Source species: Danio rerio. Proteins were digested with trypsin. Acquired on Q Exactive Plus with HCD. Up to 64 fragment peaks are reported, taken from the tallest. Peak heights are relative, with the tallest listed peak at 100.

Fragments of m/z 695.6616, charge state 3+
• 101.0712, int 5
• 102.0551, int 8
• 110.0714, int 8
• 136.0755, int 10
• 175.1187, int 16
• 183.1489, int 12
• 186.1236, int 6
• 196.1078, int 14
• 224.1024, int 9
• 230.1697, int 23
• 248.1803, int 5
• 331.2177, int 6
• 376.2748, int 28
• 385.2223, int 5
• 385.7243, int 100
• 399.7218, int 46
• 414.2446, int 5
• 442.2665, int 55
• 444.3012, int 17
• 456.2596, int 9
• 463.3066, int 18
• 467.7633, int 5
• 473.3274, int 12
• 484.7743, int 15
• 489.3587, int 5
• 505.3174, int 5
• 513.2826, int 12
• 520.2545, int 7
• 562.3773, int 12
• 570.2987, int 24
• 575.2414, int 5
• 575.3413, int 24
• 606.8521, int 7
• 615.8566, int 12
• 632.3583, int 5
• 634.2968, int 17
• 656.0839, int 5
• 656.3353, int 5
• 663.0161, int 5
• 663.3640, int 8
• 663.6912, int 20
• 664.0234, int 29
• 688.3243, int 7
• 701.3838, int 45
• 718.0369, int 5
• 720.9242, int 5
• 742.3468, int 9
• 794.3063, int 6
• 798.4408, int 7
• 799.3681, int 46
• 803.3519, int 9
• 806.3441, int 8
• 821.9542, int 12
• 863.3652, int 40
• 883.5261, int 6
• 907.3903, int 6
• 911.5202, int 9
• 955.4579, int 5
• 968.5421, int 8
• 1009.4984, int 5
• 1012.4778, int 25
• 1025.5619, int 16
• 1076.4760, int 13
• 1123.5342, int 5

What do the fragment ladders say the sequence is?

Precursor: m/z 695.6616; charge: 3+; neutral mass: 2083.963 Da.

y series, read from the C-terminus, starting from water plus a proton (19.018):
y1 175.1187: +156.1009 = R
y 520.2545: +345.1358 = an open gap
y 634.2968: +114.0423 = possibly N, or G + G
y 806.3441: +172.0473 = possibly D + G (order not shown)
y 863.3652: +57.0211 = G
y 1076.4760: +213.1108 = possibly G + R, or N + V (order not shown)
Delta mass, final y ion to intact peptide (MH+): 1008.49 = an open gap

b ions, from the N-terminus, starting at a proton (1.007):
b1 331.2177: +330.2104 = T with the terminal +229.16
b2 444.3012: +113.0835 = L/I
b3 575.3413: +131.0401 = M
b4 632.3583: +57.0170 = G
b5 799.3681: +167.0098 = S(+79.97)
b7 1009.4984: +210.1303 = possibly L/I + P (order not shown)
b 1123.5342: +114.0358 = possibly N, or G + G

Given the precursor mass, the b ion at 1123.5342 and the y ion at 863.3652 break bonds that are 99.08 apart: V

That gives (+229.16)-TLMGS(+79.97)[210.1303 Da][114.0358 Da]VG[172.0473 Da][114.0423 Da][345.1358 Da]R; these steps do not settle the rest. Leu and Ile weigh the same, so both are written L.

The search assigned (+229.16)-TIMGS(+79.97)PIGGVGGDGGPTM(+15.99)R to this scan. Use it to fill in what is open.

PI weighs 210.137, for the gap of 210.1303.
GG weighs 114.043, for the gap of 114.0358.
GD weighs 172.048, for the gap of 172.0473.
GG weighs 114.043, for the gap of 114.0423.
PTM(+15.99) weighs 345.136, for the gap of 345.1358.
Its calculated mass is 2083.963 Da, and the precursor gives 2083.963.

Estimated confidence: 99%
Annotation: 175.1187 is y1 +R, 520.2545 is y4 +PTM(+15.99), 634.2968 is y6 +GG, 806.3441 is y8 +GD, 863.3652 is y9 +G, 1076.4760 is y12 +GGV, 331.2177 is b1 +(+229.16)-T, 444.3012 is b2 +I, 575.3413 is b3 +M, 632.3583 is b4 +G, 799.3681 is b5 +S(+79.97), 1009.4984 is b7 +PI, 1123.5342 is b9 +GG, 570.2987 is y6-CH4SO, 742.3468 is y8-CH4SO, 955.4579 is y11-CH4SO, 1012.4778 is y12-CH4SO, 701.3838 is b5-H3PO4, 798.4408 is b6-H3PO4, 911.5202 is b7-H3PO4, 968.5421 is b8-H3PO4, 1025.5619 is b9-H3PO4, 230.1697 is whole tag